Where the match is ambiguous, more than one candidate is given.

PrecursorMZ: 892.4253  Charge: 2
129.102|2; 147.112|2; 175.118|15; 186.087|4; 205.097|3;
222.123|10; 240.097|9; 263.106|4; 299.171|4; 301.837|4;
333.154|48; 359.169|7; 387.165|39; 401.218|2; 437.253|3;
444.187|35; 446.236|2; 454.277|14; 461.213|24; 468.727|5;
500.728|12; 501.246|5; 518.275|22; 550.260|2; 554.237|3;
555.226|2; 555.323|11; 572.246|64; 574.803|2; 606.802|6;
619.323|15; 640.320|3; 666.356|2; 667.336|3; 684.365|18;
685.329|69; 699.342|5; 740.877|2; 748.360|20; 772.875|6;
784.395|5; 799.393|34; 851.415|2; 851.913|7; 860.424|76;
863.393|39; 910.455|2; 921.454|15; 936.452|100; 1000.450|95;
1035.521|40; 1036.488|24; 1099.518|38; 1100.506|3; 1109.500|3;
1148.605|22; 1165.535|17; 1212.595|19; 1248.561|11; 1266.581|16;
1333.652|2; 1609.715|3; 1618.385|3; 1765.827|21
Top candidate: [Gln->pyro-Glu]-QQFGQLVHDETPM[Oxidation]VR - 0.99
Mods: cyclisation to pyroglutamate on the N-terminus and oxidation on M13; Chemical formula: C77H118N22O25S; Calculated mass: 1782.8359 Da; Mass error: +0.1 ppm; Intensity explained: 93%; Source protein: Protein phosphatase PP2A regulatory subunit A (SMACR_01919, A0A8S8ZHQ9); Position in protein: 169-183; Order not shown by the fragments: Q1-Q2, P12-V14
Identified fragments: y1 175.118, int(GQ) 186.087, int(FG) 205.097, b2 240.097, int(GQL) 299.171, int(QFG) 333.154, a3 359.169, b3 387.165, b4 444.187, int(FGQL) 446.236, y4-CH4SO 454.277, int(QFGQ) 461.213, y8-CH4SO^2 468.727, y8^2 500.728, y4-NH3 501.246, y4 518.275, y9^2 550.260, b5-H2O 554.237, b5-NH3 555.226, y5-CH4SO 555.323, b5 572.246, y10-CH4SO^2 574.803, y10^2 606.802, y5 619.323, y6-CH4SO 684.365, b6 685.329, y12^2 699.342, y13-CH4SO^2 740.877, y6 748.360, y13^2 772.875, b7 784.395, y7-CH4SO 799.393, precursor-CH4SO^2 860.424, y7 863.393, b8 921.454, y8-CH4SO 936.452, y8 1000.450, y9-CH4SO 1035.521, b9 1036.488, y9 1099.518, y10-CH4SO 1148.605, b10 1165.535, y10 1212.595, b11-H2O 1248.561, b11 1266.581, b14 1609.715

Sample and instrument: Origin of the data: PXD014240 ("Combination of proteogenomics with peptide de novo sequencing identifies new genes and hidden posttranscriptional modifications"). Sample origin: Sordaria macrospora. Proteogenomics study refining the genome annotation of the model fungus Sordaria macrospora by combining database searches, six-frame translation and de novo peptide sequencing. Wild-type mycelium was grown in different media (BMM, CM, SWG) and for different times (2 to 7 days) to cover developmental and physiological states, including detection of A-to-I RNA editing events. Sample details: strain: R19027 (wild type); genotype: wild type; genome: PRJNA391581; material: mycelium; time: 7 days; medium: BMM liquid medium; method: trypsin digestion, pH 8. enzyme=trypsin.